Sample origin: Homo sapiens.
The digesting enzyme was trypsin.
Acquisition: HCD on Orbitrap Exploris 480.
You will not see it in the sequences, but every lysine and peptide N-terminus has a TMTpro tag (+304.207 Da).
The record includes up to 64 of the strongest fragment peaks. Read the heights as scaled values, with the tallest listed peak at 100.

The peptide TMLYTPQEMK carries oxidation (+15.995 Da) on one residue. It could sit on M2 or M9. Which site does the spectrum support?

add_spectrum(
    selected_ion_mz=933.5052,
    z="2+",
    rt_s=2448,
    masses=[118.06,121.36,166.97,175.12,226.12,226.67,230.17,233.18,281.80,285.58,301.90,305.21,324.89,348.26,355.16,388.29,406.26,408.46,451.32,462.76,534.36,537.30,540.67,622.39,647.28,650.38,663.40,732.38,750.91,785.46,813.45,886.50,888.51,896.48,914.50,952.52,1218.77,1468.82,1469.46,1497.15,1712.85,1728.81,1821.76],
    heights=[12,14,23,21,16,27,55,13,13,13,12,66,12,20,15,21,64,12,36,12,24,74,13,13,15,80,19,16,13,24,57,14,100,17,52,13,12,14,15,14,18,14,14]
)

The modified residue is M9: TMLYTPQEM(ox)K. It is M9, and not M2, that fits b2 at 537.30, b3 at 650.38 and b4 at 813.45.

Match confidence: 0.99
Fragment ions:
305.21,tag ion
355.16,int(PQE)
406.26,b1
451.32,y1
534.36,y2-CH4SO
537.30,b2
622.39,a3
650.38,b3
663.40,y3-CH4SO
785.46,a4
813.45,b4
886.50,a5
888.51,y5-CH4SO
896.48,b5-H2O
914.50,b5